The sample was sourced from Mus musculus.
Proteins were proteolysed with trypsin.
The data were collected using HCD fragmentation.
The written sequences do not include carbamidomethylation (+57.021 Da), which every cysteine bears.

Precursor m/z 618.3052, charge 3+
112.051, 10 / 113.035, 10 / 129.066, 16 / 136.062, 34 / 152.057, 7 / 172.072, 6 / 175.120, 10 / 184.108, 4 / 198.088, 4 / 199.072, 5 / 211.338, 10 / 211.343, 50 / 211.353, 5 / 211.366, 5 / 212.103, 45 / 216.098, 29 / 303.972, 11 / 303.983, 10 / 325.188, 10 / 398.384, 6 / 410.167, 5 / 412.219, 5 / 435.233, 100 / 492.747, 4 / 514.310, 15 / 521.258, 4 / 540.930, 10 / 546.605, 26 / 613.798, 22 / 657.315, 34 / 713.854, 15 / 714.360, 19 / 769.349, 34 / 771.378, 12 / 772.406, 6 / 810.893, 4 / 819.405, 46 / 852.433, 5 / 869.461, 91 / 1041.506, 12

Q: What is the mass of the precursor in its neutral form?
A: With 1.00728 as the proton mass, (m/z − 1.00728) × 3 = 1851.894 Da.

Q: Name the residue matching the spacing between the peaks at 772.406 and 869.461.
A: Measured gap 97.055 versus residue mass 97.053: a match to proline (P).

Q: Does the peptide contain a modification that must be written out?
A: No, none to report.

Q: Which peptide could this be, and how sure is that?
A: {"TNPNLSGQGDPGSNPNKR": "99%"}

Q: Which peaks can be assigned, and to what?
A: y1 (175.120) | y4 (514.310) | y7 (772.406) | y8 (869.461) | y8^2 (435.233) | y9^2 (492.747) | y10 (1041.506) | y10^2 (521.258) | y12^2 (613.798) | y13^2 (657.315) | y14^2 (713.854) | y16^2 (819.405) | y16^3 (546.605) | b2 (216.098) | y8-NH3 (852.433) | y16-NH3^2 (810.893) | b2-H2O (198.088) | b2-NH3 (199.072) | b4-NH3 (410.167) | internal-NP-CO (184.108) | internal-NP (212.103) | internal-PNL (325.188) | internal-PNLS (412.219) | y14^2 13C (714.360)